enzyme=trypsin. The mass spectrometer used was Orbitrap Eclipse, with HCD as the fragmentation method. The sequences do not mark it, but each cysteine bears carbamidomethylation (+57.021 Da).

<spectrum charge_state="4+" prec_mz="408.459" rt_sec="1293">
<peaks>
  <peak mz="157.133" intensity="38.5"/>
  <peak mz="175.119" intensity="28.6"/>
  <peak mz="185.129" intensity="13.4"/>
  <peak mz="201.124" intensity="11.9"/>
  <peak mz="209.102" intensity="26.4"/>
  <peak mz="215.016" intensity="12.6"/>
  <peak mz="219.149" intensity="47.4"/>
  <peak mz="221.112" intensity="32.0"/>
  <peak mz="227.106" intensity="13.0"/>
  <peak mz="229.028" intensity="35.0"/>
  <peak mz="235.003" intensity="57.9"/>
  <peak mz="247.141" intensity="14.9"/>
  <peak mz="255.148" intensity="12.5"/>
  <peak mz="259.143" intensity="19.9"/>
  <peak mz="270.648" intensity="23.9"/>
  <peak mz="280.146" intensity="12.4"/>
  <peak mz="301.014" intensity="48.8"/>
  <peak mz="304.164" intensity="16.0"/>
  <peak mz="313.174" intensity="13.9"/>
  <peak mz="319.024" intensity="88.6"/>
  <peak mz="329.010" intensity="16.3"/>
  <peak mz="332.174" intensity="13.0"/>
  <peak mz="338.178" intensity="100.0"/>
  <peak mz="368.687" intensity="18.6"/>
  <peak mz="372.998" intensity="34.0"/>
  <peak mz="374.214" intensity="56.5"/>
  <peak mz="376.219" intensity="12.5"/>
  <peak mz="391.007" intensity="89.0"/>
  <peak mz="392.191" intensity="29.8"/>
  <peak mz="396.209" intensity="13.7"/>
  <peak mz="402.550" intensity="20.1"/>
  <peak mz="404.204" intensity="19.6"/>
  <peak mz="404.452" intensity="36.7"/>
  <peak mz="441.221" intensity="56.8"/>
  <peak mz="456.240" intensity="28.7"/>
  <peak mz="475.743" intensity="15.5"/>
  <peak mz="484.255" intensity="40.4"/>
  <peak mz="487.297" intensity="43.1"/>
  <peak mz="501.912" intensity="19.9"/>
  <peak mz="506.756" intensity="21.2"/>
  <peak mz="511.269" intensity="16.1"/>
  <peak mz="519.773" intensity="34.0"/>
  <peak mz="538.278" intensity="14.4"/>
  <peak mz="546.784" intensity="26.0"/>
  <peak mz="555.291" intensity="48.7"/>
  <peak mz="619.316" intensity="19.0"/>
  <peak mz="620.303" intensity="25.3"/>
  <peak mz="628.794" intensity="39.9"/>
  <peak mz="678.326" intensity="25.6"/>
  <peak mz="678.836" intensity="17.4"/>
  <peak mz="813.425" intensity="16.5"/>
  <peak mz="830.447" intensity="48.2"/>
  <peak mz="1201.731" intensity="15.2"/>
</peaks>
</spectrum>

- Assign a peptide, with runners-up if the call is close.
  1) KFVEDTKNEVHER - 0.99

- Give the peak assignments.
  {"338.178": "y8^3", "441.221": "y3", "830.447": "b7-H2O", "628.794": "y10^2", "404.452": "precursor-NH3^4 M+1", "221.112": "y3^2", "392.191": "y6^2", "456.240": "y7^2", "175.119": "y1", "678.326": "y11^2", "270.648": "y4^2", "506.756": "y8^2", "259.143": "b2-NH3", "404.204": "precursor-NH3^4", "619.316": "b5", "304.164": "y2"}

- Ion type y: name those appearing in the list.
  y1, y2, y3, y4, y6, y7, y8, y10 and y11.

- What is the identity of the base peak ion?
  m/z 338.178 is y8^3: the last 8 residues (TKNEVHER), charge 3+.